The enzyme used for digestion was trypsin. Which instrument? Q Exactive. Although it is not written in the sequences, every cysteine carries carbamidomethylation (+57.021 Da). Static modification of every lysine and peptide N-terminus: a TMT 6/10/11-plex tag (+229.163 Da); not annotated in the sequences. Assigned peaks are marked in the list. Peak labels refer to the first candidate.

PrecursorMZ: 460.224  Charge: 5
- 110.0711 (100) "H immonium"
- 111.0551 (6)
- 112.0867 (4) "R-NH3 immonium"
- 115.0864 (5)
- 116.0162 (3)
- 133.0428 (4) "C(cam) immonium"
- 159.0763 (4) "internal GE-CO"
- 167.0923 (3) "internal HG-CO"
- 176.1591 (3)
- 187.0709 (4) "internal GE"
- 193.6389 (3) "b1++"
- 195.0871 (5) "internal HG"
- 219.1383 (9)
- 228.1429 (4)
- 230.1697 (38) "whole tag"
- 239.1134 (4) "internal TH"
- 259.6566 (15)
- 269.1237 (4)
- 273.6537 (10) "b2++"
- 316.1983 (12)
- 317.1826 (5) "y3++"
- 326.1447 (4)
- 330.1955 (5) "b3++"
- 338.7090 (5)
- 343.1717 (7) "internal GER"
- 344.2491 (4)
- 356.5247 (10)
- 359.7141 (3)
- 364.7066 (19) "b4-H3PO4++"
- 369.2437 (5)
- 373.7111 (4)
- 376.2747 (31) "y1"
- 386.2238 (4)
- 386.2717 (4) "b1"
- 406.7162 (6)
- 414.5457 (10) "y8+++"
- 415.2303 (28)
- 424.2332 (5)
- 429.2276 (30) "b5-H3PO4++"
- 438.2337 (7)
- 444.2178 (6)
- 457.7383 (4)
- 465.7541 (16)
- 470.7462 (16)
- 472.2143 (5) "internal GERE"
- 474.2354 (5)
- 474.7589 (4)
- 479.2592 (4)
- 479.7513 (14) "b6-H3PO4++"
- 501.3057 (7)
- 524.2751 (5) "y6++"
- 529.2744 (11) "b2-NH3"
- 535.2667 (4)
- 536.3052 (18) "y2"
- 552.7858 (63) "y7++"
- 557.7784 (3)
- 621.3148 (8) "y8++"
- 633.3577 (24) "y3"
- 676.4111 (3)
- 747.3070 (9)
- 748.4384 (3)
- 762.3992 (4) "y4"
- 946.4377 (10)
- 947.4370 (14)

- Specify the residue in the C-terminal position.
  Lysine, written K.

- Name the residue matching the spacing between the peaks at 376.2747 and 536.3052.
  Observed difference: 160.0305. Matching residue: cysteine (C) with carbamidomethylation. Residue mass: 160.0306.

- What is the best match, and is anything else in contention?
  1. RCLS(+79.97)ETHGEREPCK, fairly high, 90%
2. RCLSET(+79.97)HGEREPCK, very low, 10%
These differ only in where the modification sits.

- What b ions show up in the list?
  b1, b2 and b3.

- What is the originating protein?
  E3 SUMO-protein ligase CBX4 (CBX4, O00257), residues 412 to 425.

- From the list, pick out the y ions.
  y1, y2, y3, y4, y6, y7 and y8.